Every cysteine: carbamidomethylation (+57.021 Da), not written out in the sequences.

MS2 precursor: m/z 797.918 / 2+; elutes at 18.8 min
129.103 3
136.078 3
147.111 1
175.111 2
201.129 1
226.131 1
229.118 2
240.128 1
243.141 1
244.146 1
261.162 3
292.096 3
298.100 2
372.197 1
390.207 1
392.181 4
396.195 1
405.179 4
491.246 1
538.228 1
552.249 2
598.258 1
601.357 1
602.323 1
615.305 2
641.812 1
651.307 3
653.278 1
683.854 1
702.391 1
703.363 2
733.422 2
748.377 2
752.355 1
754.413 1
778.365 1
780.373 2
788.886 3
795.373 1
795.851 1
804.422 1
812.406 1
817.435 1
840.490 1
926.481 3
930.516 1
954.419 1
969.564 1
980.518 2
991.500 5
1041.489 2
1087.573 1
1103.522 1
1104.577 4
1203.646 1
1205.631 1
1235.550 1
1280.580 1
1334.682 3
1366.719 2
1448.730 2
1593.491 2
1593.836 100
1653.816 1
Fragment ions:
y1 +K: 147.111
y5: 615.305
y6 +Y: 778.365
y8 +GR: 991.500
y9 +I: 1104.577
y10 +V: 1203.646
y10(2+): 602.323
y11 +Y: 1366.719
y11(2+): 683.854
y12(2+) +E: 748.377
b2 +VE: 229.118
b3 +Y: 392.181
b4 +V: 491.246
b8: 980.518
b10 +PQ: 1205.631
b11 +E: 1334.682
b12 +N: 1448.730
y1-18: 129.103
y9-17: 1087.573
imm Y: 136.078
Putative IDs:
1. VEYVIGRYPQENK, very strong
PTMs: none
Intensity explained: 20%
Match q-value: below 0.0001
From protein: Coagulation factor XIII A chain (F13A1, P00488)
Residues: 102-114
Species: Homo sapiens

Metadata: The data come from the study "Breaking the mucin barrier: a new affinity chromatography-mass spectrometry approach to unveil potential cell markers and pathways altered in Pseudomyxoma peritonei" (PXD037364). Species in the dataset: Homo sapiens and Trypanosoma cruzi cruzi. The peptides come from proteins digested with trypsin. Acquired on TripleTOF 6600.